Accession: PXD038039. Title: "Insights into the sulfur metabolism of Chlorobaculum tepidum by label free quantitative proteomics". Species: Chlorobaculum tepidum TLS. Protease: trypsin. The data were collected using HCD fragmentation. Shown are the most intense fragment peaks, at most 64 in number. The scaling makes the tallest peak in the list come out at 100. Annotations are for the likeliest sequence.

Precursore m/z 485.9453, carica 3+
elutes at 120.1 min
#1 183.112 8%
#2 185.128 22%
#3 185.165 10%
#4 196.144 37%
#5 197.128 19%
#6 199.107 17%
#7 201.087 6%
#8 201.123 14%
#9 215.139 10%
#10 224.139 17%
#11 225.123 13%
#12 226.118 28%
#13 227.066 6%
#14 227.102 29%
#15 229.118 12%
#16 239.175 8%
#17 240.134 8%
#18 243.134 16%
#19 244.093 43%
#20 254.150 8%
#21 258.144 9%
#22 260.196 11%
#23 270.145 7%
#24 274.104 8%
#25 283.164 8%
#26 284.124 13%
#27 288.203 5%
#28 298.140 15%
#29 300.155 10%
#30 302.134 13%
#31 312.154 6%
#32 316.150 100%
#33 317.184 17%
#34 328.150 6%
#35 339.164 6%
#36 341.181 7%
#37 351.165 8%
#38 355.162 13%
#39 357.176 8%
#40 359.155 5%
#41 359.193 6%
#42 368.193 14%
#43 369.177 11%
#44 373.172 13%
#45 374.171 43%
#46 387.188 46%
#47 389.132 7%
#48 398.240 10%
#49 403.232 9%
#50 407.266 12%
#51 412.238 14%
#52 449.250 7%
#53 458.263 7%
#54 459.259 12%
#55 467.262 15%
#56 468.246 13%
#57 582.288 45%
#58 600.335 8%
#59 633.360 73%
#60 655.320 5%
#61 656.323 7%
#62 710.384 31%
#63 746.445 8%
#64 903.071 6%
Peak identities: y5 (633.360), b6 (582.288), int PEF (374.171), b7 (710.384), b2-H2O (224.139), y5++ (317.184), b5-H2O (467.262), b4-H2O (368.193), b8++ (412.238), b2-NH3 (225.123), b5-NH3 (468.246), int SVD[Dehydrated] (284.124), y3 (407.266), y2 (260.196), b4-NH3 (369.177), int IGS (258.144), b8-H2O++ (403.232), int IGS-H2O (240.134), y6 (746.445)
Potential peptides: {"QIGSVD[Dehydrated]KIPEFIK": "toss-up", "QIGS[Dehydrated]VDKIPEFIK": "long shot"}
Precursor neutral mass: 1454.814 Da